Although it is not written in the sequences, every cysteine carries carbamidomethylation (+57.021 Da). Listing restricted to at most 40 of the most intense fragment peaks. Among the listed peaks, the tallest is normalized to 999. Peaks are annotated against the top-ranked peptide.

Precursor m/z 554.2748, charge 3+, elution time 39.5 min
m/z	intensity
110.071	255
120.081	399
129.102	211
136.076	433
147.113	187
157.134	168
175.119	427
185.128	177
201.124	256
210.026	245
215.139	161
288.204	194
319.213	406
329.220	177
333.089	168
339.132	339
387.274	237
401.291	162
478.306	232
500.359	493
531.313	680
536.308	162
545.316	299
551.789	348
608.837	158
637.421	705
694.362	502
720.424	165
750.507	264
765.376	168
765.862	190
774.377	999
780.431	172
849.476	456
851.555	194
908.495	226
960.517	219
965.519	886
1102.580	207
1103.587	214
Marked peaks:
* 110.071 = immonium H
* 136.076 = immonium Y
* 175.119 = y1
* 288.204 = y2
* 333.089 = CGD internal
* 401.291 = y3
* 551.789 = y9++
* 694.362 = y12++
* 765.376 = y13-H2O++
* 765.862 = y13-NH3++
* 774.377 = y13++
* 780.431 = y6
* 908.495 = y7
* 965.519 = y8
* 1102.580 = y9
* 1103.587 = y9 M+1
Peptide candidates:
- ICGDIHGQYTDLLR (secure)
Mods: only the fixed ones; Elemental formula: C71H113N21O23S; Calculated monoisotopic mass: 1659.8039 Da; Precursor mass error: -0.8 ppm; Explained intensity: 44%; Backbone bonds with an ion: 9 of 13; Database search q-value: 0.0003; From protein: Serine/threonine-protein phosphatase PP1-beta catalytic subunit (PPP1CB, P62140); Observed mass: 1659.803 Da; Residues the ladder does not order: G3-I5, Y9-D11

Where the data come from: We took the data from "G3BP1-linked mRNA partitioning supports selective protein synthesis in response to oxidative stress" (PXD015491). Organism of origin: Homo sapiens. Sample details: strain: PC-3; material: cells; extract: streptavidin pull-down of APEX-biotinylated proteins; silac mix: light empty-vector APEX control and heavy APEX-G3BP1. Digestion of the proteins employed trypsin. The instrument in this experiment was Orbitrap Fusion Lumos; ions were fragmented by HCD.